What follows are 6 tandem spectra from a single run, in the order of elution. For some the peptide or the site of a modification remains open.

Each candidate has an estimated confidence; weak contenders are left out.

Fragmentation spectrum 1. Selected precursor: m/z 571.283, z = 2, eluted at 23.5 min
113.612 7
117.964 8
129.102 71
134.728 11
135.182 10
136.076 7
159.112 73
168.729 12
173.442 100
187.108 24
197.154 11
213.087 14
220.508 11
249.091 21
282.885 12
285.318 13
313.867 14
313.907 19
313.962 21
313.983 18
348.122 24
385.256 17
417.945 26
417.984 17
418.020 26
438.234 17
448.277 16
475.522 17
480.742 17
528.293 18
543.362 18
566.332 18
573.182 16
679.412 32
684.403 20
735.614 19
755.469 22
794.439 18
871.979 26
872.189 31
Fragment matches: 136.076 imm Y, 213.087 b2-CH4SO, 249.091 a2, 348.122 b3, 438.234 y4, 480.742 b9++, 566.332 y5, 679.412 y6, 794.439 y7
Shortlist: {"M[+15.9949]EADIKAGKY": "fairly high"}
Modifications: oxidation on M1
Backbone bonds with an ion: 5 of 9
Taxon: Homo sapiens

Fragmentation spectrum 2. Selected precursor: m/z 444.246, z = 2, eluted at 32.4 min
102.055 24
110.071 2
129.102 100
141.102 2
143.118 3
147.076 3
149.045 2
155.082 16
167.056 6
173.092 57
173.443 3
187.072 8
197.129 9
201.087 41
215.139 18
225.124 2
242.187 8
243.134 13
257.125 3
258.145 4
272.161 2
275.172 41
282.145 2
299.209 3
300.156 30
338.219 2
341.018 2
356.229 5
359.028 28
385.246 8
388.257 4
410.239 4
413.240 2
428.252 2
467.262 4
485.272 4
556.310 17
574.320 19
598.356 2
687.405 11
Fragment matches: 102.055 a1, 147.076 y2, 173.092 a2, 201.087 b2, 242.187 internal LK, 258.145 y3-NH3, 272.161 a3, 275.172 y3, 282.145 b3-H2O, 299.209 internal LKG, 300.156 b3, 388.257 y4, 413.240 internal VEAL, 687.405 y7
Shortlist: {"EAVEALKGA": "fairly high"}
Modifications: none
Backbone bonds with an ion: 5 of 8
Taxon: Homo sapiens

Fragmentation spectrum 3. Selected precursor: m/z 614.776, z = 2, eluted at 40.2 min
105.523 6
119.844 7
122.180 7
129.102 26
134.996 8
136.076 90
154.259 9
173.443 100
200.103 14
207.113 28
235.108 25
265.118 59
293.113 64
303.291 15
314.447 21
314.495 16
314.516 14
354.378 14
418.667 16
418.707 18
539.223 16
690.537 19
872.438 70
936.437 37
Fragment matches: 136.076 imm Y, 265.118 y2, 293.113 b2, 872.438 y7-CH4SO, 936.437 y7
Shortlist: {"YETNWRNM[+15.9949]V": "very low"}

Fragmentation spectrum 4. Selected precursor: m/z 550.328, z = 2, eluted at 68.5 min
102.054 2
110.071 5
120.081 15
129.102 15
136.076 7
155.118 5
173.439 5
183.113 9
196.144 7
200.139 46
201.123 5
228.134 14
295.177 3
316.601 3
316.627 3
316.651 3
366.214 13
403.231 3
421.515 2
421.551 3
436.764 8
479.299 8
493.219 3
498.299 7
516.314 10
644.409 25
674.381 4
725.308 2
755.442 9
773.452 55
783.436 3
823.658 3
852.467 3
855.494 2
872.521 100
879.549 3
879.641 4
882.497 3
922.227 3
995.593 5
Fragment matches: 102.054 imm E, 200.139 a2, 228.134 b2, 403.231 y3, 436.764 y7++, 498.299 y4-H2O, 516.314 y4, 644.409 y5, 755.442 y6-H2O, 773.452 y6, 855.494 y7-NH3, 872.521 y7
Shortlist: {"NIVEKLREV": "fairly high"}
Modifications: none
Backbone bonds with an ion: 5 of 8

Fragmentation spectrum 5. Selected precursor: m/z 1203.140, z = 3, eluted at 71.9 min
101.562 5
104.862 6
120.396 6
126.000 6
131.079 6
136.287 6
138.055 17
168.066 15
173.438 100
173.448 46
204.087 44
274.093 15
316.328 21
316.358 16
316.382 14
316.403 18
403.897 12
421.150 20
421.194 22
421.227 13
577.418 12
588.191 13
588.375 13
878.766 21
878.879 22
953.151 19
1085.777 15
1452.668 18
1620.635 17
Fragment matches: none made
Shortlist: not identified

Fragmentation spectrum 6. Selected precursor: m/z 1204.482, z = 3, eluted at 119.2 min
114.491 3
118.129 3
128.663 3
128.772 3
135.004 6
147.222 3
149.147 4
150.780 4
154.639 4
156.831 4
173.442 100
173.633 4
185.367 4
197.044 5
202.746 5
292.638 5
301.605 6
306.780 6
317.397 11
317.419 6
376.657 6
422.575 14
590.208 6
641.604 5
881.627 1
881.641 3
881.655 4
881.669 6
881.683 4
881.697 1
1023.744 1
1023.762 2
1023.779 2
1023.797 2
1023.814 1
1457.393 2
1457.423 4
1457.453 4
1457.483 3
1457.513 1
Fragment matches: none made
Shortlist: unidentified

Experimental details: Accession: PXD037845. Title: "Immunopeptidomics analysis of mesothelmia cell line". Taxon: Homo sapiens. The spectra come from peptides that were not subjected to protease digestion. Analysis was carried out on Orbitrap Fusion.